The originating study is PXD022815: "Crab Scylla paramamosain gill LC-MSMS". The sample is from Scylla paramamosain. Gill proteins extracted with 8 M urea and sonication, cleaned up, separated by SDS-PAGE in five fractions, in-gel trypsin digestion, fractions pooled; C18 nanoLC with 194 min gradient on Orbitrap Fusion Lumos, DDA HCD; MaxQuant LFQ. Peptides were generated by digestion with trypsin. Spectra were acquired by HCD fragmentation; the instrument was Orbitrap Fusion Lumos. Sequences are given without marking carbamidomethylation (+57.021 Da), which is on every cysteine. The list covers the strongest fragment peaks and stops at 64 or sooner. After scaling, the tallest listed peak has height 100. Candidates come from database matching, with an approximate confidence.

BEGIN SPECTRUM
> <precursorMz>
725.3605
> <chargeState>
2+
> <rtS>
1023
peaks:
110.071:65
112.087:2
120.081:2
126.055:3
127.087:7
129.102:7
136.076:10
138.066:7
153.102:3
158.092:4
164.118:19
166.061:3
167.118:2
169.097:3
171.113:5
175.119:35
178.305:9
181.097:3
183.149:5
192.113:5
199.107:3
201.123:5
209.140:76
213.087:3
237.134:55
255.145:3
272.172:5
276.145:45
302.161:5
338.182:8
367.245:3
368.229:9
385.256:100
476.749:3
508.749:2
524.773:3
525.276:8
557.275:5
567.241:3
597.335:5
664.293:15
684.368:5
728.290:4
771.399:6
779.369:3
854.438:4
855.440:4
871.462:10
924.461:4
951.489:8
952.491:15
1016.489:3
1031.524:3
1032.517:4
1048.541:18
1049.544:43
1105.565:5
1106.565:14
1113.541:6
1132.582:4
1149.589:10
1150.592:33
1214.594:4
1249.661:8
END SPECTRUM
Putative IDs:
* HVTPPM(ox)SSPDPLR, almost certain, 98%
PTMs: oxidation on M6 | Theoretical neutral mass: 1448.7082 Da | Error: -1.2 ppm | Intensity explained: 56% | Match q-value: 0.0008 | Protein's organism: Scylla paramamosain | Measured neutral mass: 1448.706 Da | Peptide ends: one end was not made by the enzyme | Order taken from the database: H1-V2, P4-M6, P9-D10, P11-L12
Fragment annotation: 110.071 imm(H); 112.087 imm(R-NH3); 158.092 y1-NH3; 171.113 internal TP-CO; 175.119 y1; 181.097 internal TP-H2O; 199.107 internal TP; 201.123 internal VT; 209.140 a2; 213.087 internal PD; 237.134 b2; 338.182 b3; 367.245 y3-H2O; 368.229 y3-NH3; 385.256 y3; 597.335 y5; 684.368 y6; 771.399 y7; 854.438 y8-CH4SO; 855.440 y8-CH4SO M+1; 951.489 y9-CH4SO; 1048.541 y10-CH4SO; 1149.589 y11-CH4SO